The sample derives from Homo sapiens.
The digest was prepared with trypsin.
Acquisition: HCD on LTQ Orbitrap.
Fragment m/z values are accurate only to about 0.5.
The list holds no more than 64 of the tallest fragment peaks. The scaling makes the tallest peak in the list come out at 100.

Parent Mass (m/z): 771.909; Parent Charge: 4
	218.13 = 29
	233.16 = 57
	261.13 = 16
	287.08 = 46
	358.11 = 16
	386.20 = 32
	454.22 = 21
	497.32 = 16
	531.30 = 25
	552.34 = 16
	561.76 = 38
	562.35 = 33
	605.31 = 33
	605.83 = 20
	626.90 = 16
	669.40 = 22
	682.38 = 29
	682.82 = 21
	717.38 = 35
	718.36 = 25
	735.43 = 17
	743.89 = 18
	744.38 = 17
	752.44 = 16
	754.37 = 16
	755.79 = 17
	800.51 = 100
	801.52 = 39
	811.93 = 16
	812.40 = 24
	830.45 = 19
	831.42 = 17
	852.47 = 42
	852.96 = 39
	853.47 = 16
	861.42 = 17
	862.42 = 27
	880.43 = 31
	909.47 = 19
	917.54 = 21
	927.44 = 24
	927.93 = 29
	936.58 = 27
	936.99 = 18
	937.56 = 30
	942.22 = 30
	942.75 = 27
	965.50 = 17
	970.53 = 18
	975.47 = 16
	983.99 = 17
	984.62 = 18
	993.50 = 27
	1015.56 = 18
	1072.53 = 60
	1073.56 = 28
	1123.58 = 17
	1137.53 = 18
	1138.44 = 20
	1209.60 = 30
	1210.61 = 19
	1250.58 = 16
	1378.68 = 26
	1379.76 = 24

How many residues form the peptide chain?
Residue count: 26.

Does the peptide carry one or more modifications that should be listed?
No, none to report.

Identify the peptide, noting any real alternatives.
FIDNPRHIEIQVLGDKHGNALWLNER (confident)

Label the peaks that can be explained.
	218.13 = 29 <unassigned>
	233.16 = 57 <a2>
	261.13 = 16 <b2>
	287.08 = 46 <y2-NH3>
	358.11 = 16 <b3-H2O>
	386.20 = 32 <unassigned>
	454.22 = 21 <unassigned>
	497.32 = 16 <b8(2+)>
	531.30 = 25 <y4>
	552.34 = 16 <unassigned>
	561.76 = 38 <b9(2+)>
	562.35 = 33 <unassigned>
	605.31 = 33 <y10(2+)>
	605.83 = 20 <unassigned>
	626.90 = 16 <unassigned>
	669.40 = 22 <y11(2+)>
	682.38 = 29 <b11(2+)>
	682.82 = 21 <unassigned>
	717.38 = 35 <y5>
	718.36 = 25 <unassigned>
	735.43 = 17 <unassigned>
	743.89 = 18 <unassigned>
	744.38 = 17 <unassigned>
	752.44 = 16 <unassigned>
	754.37 = 16 <unassigned>
	755.79 = 17 <y13(2+)>
	800.51 = 100 <unassigned>
	801.52 = 39 <unassigned>
	811.93 = 16 <y14(2+)>
	812.40 = 24 <unassigned>
	830.45 = 19 <y6>
	831.42 = 17 <unassigned>
	852.47 = 42 <unassigned>
	852.96 = 39 <unassigned>
	853.47 = 16 <unassigned>
	861.42 = 17 <y15(2+)>
	862.42 = 27 <b7-H2O>
	880.43 = 31 <b7>
	909.47 = 19 <unassigned>
	917.54 = 21 <unassigned>
	927.44 = 24 <unassigned>
	927.93 = 29 <unassigned>
	936.58 = 27 <unassigned>
	936.99 = 18 <unassigned>
	937.56 = 30 <unassigned>
	942.22 = 30 <y24(3+)>
	942.75 = 27 <unassigned>
	965.50 = 17 <unassigned>
	970.53 = 18 <unassigned>
	975.47 = 16 <b8-H2O>
	983.99 = 17 <unassigned>
	984.62 = 18 <unassigned>
	993.50 = 27 <b8>
	1015.56 = 18 <y8>
	1072.53 = 60 <y9>
	1073.56 = 28 <y9 M+1>
	1123.58 = 17 <unassigned>
	1137.53 = 18 <unassigned>
	1138.44 = 20 <unassigned>
	1209.60 = 30 <y10>
	1210.61 = 19 <y10 M+1>
	1250.58 = 16 <unassigned>
	1378.68 = 26 <unassigned>
	1379.76 = 24 <unassigned>

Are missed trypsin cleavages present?
Yes, 2; the enzyme did not cut after R6 and K16.

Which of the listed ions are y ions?
y4, y5, y6, y8, y9, y10, y11, y13, y14, y15 and y24.

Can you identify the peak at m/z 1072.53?
The signal at m/z 1072.53 corresponds to y9, namely the last 9 residues (GNALWLNER), charge 1+.

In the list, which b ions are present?
b2, b7, b8, b9 and b11.